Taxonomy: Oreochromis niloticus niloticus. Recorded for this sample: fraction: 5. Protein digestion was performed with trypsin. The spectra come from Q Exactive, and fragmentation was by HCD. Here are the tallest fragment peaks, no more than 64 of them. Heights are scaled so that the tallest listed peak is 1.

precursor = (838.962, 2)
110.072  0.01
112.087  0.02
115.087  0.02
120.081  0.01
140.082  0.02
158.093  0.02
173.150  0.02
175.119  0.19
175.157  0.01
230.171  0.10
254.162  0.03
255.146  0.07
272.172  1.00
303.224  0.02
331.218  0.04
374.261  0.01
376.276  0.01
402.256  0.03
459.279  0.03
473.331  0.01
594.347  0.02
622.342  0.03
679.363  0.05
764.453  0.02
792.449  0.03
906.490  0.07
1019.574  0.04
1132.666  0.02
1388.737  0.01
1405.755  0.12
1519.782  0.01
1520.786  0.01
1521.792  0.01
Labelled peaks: 175.119 y1; 272.172 y2; 331.218 b1; 402.256 b2; 459.279 b3; 622.342 b4; 679.363 b5; 792.449 b6; 906.490 b7; 1019.574 b8; 1132.666 b9; 1405.755 b12; 158.093 y1-NH3; 254.162 y2-H2O; 255.146 y2-NH3; 1388.737 b12-NH3; 303.224 a1; 374.261 a2; 594.347 a4; 764.453 a6; 112.087 Imm-R-NH3; 230.171 intact tag
Hits:
1. [TMT6plex]-TAGYGINILGTDPR, 0.99
Molecular formula: C71[13C]4H122N19[15N]O23
Intensity explained: 93%
Cleavages seen: 11 of 13
Protein match: Complement component C9 (c9, I3JYR0)
Position in protein: 148-161
Observed mass: 1675.909 Da
Stretches of unproven order: G10-D12